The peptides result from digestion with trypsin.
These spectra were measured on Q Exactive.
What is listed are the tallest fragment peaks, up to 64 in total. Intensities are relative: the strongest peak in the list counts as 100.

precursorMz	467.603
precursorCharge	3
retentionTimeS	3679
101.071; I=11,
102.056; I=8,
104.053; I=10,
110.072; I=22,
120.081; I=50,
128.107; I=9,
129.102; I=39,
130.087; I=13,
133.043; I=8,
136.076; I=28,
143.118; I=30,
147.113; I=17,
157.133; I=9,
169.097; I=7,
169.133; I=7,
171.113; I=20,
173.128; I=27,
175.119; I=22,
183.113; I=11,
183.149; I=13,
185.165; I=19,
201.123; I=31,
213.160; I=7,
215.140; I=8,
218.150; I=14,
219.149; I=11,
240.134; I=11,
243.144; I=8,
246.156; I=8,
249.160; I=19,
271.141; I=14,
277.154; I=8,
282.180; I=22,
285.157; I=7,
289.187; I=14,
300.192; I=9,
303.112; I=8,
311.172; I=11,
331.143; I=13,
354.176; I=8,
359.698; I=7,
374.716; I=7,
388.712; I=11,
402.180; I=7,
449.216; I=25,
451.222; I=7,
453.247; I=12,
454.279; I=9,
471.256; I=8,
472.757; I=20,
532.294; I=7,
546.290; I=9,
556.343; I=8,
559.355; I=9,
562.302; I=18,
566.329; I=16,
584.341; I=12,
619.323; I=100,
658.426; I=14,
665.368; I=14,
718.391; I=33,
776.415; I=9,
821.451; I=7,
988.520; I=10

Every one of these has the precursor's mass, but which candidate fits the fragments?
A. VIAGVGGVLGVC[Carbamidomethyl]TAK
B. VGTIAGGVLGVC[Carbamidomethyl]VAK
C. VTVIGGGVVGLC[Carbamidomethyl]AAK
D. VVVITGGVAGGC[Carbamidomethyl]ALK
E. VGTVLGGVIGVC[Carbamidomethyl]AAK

Option C. The counts of b and y ions that match are 3 for A, 2 for B, 12 for C, 1 for D and 7 for E.

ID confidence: high
Peak annotations:
129.102 → y1-H2O
130.087 → y1-NH3
133.043 → Imm-C(cam)
147.113 → y1
173.128 → a2
183.113 → b2-H2O
201.123 → b2
218.150 → y2
271.141 → int GGGV
282.180 → b3-H2O
285.157 → int IGGG
289.187 → y3
300.192 → b3
303.112 → int C[Carbamidomethyl]AA
331.143 → int GLC[Carbamidomethyl]
359.698 → y7++
402.180 → int GLC[Carbamidomethyl]A
449.216 → y4
556.343 → a7
562.302 → y5
566.329 → b7-H2O
584.341 → b7
619.323 → y6
718.391 → y7
988.520 → y11